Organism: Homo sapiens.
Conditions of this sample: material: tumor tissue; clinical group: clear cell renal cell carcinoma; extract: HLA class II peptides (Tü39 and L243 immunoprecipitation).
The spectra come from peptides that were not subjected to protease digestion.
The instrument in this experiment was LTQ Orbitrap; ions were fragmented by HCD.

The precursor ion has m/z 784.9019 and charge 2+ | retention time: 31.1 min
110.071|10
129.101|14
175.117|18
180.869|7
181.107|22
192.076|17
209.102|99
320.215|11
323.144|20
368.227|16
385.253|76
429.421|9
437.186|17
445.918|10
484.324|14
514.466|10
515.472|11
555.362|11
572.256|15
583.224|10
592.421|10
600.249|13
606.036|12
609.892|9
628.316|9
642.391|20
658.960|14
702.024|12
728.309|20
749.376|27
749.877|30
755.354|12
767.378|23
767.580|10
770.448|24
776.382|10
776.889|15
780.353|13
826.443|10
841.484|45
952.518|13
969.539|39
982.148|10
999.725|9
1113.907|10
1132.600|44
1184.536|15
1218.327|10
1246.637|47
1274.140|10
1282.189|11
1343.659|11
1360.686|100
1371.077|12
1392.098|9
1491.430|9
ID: AHNNYQAQSAVPLR 0.99
PTMs: none; Molecular formula: C67H105N23O21; Error: +2.4 ppm; Explained intensity: 72%; Protein: Alkaline phosphatase, tissue-nonspecific isozyme (ALPL, P05186); Species: Homo sapiens; Observed mass: 1567.789 Da; Residues the ladder does not order: P12-L13
Marked peaks: immonium H (110.071); y1 (175.117); a2 (181.107); b2 (209.102); b3 (323.144); y3-NH3 (368.227); y3 (385.253); b4 (437.186); y4 (484.324); y5 (555.362); a5 (572.256); b5-NH3 (583.224); b5 (600.249); y6 (642.391); b6 (728.309); y13++ (749.376); y13++ 13C (749.877); y7 (770.448); p-NH3++ (776.382); p-NH3++ 13C (776.889); y8 (841.484); y9-NH3 (952.518); y9 (969.539); y10 (1132.600); b11 (1184.536); y11 (1246.637); y12-NH3 (1343.659); y12 (1360.686)